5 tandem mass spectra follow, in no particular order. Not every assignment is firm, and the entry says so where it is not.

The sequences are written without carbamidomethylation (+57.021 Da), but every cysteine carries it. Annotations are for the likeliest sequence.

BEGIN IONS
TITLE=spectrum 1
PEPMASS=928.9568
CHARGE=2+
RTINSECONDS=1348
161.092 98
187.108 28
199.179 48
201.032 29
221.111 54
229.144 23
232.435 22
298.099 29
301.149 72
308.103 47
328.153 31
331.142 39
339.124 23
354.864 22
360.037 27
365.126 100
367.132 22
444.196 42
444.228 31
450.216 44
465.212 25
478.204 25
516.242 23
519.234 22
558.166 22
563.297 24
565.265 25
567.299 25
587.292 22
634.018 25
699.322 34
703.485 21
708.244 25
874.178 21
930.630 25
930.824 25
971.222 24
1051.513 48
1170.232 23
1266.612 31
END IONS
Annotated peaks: y3 +CHK (444.20), y10 (1051.51), y12 +TN (1266.61), b2 +FC (308.10), b3 +G (365.13), b4 +L (478.20), a4 (450.22), internal CGL (331.14), internal CGLL (444.23)
Assignment: FCGLLTNPTGPLAACHK - 90%
Elemental formula: C81H129N23O23S2 | Share of listed intensity explained: 30% | Bonds covered: 6 of 16 | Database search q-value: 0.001

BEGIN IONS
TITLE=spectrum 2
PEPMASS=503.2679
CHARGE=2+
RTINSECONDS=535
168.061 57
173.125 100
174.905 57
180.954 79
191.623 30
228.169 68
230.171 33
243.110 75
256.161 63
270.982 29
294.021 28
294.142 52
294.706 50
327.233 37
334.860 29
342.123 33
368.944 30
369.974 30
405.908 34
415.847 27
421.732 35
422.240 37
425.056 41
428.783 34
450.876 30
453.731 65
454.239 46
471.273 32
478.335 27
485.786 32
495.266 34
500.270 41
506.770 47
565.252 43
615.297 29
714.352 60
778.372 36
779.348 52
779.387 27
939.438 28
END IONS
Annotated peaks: y2 +M[Oxidation]K (294.14), y5 +GVD (565.25), y7 +VN (778.37), y8^2 +K (453.73), b2 +VK (228.17), b3 +V (327.23), y6-64 (615.30), y8-64^2 (421.73), y8-64^2+i (422.24), y8^2+i (454.24), y7+i (779.39)
Assignment: VKVNGVDM[Oxidation]K - 99%
Elemental formula: C42H76N12O14S | Share of listed intensity explained: 28% | Bonds covered: 5 of 8 | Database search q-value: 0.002

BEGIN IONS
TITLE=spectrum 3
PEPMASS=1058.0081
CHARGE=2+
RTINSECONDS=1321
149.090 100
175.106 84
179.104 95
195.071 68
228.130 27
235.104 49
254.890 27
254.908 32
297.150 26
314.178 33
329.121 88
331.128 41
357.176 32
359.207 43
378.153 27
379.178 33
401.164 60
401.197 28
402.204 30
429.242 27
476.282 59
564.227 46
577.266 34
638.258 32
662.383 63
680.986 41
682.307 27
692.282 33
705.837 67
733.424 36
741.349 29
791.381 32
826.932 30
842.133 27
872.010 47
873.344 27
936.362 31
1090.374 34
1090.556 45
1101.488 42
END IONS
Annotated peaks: y4 (476.28), y6 +SV (662.38), y7 +A (733.42), y10 +DEI (1090.56), b2 +YA (235.10), b5 +VDD (564.23), b7 +VQ (791.38)
Assignment: YAVDDVQYADEIASVLTSR - 90%
Elemental formula: C92H143N23O34 | Share of listed intensity explained: 19% | Bonds covered: 7 of 18 | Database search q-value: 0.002

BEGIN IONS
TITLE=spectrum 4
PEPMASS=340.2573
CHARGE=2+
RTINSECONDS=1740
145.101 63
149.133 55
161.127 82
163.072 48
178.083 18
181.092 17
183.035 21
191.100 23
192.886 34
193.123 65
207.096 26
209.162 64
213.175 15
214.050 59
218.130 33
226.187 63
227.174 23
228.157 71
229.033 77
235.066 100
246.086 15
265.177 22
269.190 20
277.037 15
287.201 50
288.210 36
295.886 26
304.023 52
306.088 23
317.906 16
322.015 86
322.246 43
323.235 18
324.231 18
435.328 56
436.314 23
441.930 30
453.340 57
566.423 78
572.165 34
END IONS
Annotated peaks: none
Assignment: no reliable match

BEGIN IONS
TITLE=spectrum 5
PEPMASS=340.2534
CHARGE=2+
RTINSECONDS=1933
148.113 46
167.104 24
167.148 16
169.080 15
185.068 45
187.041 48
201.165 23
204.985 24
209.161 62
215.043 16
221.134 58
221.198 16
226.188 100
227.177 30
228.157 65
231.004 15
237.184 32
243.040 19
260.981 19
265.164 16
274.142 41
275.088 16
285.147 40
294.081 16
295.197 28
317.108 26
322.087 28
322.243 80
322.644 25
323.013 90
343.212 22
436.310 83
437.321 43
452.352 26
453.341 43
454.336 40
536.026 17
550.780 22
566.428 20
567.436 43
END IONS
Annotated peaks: none
Assignment: no reliable match

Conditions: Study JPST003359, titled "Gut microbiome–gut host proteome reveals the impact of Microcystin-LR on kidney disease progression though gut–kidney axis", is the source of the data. Digest: trypsin.